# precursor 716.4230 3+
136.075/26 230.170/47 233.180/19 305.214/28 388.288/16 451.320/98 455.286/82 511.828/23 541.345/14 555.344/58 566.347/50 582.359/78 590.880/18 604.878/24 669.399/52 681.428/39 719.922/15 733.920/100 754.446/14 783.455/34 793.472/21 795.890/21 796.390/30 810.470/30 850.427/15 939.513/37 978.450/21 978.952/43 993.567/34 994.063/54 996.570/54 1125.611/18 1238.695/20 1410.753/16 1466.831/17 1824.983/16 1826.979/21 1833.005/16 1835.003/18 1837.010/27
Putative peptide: [TMTpro]-K[TMTpro]GDLSVEEVMK[TMTpro]
Conf.: 0.99
Mods: a TMTpro tag on the N-terminus, a TMTpro tag on K1 and a TMTpro tag on K11
Theoretical neutral mass: 2146.2489 Da
Explained intensity: 55%
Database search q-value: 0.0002
Protein: Uncharacterized protein KIAA1143 (KIAA1143, Q96AT1)
Protein positions: 64-74
Measured neutral mass: 2146.247 Da
Stretches of unproven order: G2-D3
Peak annotations: y1 at 451.320, y2 at 582.359, y3 at 681.428, y4 at 810.470, y5 at 939.513, y7 at 1125.611, y8 at 1238.695, y10 at 1410.753, b3^2 at 455.286, b4^2 at 511.828, b5^2 at 555.344, b6^2 at 604.878, b7^2 at 669.399, b8 at 1466.831, b8^2 at 733.920, b9^2 at 783.455, whole tag at 305.214

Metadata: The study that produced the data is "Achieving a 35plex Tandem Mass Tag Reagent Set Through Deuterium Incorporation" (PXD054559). Species: Homo sapiens. Experimental condition: material: cells. Proteins were cut into peptides with trypsin. Fragmentation used: HCD.